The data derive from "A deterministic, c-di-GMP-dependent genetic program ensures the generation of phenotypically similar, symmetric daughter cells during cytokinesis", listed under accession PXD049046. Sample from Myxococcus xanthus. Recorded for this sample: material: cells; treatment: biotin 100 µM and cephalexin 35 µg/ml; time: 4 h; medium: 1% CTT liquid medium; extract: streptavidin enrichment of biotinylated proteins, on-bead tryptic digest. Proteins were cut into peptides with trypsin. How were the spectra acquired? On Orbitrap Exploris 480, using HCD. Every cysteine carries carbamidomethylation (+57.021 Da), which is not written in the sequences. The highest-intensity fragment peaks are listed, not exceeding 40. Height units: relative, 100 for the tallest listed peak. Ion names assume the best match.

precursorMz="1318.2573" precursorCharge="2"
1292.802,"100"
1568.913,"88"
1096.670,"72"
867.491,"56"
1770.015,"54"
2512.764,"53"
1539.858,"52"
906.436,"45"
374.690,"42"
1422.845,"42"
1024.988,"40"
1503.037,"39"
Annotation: 1096.670 (y10+); 1292.802 (y12+); 1568.913 (y14+); 867.491 (b9+); 1539.858 (b15+)
Candidate sequences: {"AGKPLSELASIFEPVPQTLVNVVVK": "60%"}
Neutral mass: 2634.500 Da